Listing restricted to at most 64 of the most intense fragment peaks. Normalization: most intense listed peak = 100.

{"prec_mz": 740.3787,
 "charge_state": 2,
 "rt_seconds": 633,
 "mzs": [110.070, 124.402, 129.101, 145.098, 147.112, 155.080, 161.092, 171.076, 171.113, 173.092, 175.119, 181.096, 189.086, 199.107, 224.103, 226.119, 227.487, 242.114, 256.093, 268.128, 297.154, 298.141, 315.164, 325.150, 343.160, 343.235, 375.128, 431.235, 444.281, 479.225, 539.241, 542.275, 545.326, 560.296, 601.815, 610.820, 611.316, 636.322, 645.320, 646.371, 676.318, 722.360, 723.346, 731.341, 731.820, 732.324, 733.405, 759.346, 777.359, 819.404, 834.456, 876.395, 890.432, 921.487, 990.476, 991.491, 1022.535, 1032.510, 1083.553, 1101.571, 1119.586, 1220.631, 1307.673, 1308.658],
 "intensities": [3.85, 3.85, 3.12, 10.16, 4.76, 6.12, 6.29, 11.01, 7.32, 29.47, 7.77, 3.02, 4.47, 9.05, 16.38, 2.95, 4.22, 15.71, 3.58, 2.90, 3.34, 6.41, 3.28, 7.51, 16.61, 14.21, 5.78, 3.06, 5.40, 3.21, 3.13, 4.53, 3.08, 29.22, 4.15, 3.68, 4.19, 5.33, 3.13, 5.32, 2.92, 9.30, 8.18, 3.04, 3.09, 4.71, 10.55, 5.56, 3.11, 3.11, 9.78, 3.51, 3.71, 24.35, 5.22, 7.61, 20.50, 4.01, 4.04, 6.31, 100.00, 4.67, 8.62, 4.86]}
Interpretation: ATSTPTSTSTTTPVK
Estimated probability: 99%
Elemental formula: C61H106N16O26; Bond coverage: 12 of 14; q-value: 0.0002; Protein's organism: Bos taurus; Measured neutral mass: 1478.743 Da
Fragment assignments:
147.112 y1
343.235 y3
444.281 y4
545.326 y5
646.371 y6
733.405 y7
834.456 y8
921.487 y9
1022.535 y10
1119.586 y11
560.296 y11^2
1220.631 y12
610.820 y12^2
1307.673 y13
173.092 b2
129.101 y1-18
1101.571 y11-18
601.815 y12-18^2
155.080 b2-18
242.114 b3-18
343.160 b4-18
145.098 a2
161.092 int TS-28
171.076 int TS-18
171.113 int TP-28
181.096 int TP-18
189.086 int TS
199.107 int TP
611.316 y12^2 isotope

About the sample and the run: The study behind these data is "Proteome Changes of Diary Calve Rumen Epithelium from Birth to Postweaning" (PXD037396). The sample is from Bos taurus. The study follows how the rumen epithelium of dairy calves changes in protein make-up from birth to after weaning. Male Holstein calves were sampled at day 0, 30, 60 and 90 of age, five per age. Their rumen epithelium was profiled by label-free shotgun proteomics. The peptides result from digestion with trypsin. Instrument: Q Exactive HF; fragmentation: HCD.